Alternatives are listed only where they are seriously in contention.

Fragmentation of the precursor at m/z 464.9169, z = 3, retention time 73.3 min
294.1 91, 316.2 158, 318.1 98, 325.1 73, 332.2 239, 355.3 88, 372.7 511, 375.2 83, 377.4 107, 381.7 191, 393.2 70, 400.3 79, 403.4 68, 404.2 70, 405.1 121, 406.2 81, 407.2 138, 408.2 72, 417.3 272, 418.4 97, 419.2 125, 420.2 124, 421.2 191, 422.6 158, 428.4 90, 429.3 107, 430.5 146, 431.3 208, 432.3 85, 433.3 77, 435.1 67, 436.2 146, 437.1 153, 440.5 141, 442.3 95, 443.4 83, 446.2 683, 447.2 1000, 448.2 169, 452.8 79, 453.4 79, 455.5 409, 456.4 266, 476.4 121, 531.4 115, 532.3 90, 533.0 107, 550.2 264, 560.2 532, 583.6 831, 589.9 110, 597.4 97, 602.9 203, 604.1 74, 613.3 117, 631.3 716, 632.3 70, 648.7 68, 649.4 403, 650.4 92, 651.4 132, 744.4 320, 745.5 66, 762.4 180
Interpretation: STFDVVLAEVGGAK
Chance of being right: 99%
Could also be: -
Elemental formula: C62H101N15O21
Calculated mass: 1391.7296 Da
Mass error: -0.6 ppm
Matched intensity: 38%
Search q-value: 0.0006
Order not fixed by the main ion series: S1-T2, F3-V5, G11-K14
Labelled peaks:
332.2 y4
431.3 y5 +V
560.2 y6 +E
631.3 y7 +A
316.2 y7++
744.4 y8 +L
372.7 y8++
602.9 y12++
550.2 b5
649.4 b6 +V
762.4 b7 +L
381.7 b7++
417.3 b8++ +A
531.4 b10++ +EV
318.1 b3-H2O
632.3 y7 isotope
650.4 b6 isotope
745.5 y8 isotope

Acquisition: Digestion protease: trypsin. MS instrument: LTQ Orbitrap Velos | fragmentation: CID. Fragment m/z values are accurate only to about 0.5.